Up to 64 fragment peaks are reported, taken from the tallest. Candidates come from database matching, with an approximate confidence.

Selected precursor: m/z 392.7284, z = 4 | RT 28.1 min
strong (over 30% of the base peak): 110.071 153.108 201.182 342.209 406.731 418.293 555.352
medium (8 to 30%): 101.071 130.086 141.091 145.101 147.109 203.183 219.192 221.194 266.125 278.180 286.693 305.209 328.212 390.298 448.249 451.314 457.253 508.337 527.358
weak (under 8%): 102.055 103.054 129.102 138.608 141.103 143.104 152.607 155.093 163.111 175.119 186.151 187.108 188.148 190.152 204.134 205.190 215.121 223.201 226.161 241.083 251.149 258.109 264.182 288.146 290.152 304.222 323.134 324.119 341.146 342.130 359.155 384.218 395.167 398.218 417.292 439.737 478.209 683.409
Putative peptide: [iTRAQ8plex]-IHQETFGK[iTRAQ8plex] (99%)
Modifications: an iTRAQ 8-plex tag on the N-terminus and an iTRAQ 8-plex tag on K8 | Precursor mass error: -8.6 ppm | Matched intensity: 53% | Bond coverage: 7 of 7 | Precursor neutral mass: 1566.884 Da | Residues the ladder does not order: none
Fragment matches:
418.293,b1
110.071,imm. H
342.209,b3++
406.731,b4++
555.352,b2
101.071,imm. Q
278.180,b2++
448.249,b5-H2O++
508.337,y2
305.209,intact tag
451.314,y1
527.358,a2
457.253,b5++
266.125,HQ internal
390.298,a1
341.146,QET-H2O internal
398.218,b4-NH3++
258.109,QE internal
226.161,y1++
102.055,imm. E
359.155,QET internal
683.409,b3
395.167,HQE internal

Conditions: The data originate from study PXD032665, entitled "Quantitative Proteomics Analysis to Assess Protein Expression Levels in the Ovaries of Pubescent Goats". Sample organism: Capra hircus. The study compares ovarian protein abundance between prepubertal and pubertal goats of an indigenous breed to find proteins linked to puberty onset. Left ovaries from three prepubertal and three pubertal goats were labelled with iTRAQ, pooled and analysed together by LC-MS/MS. The proteins underwent trypsin digestion. Analysis was carried out on Q Exactive HF.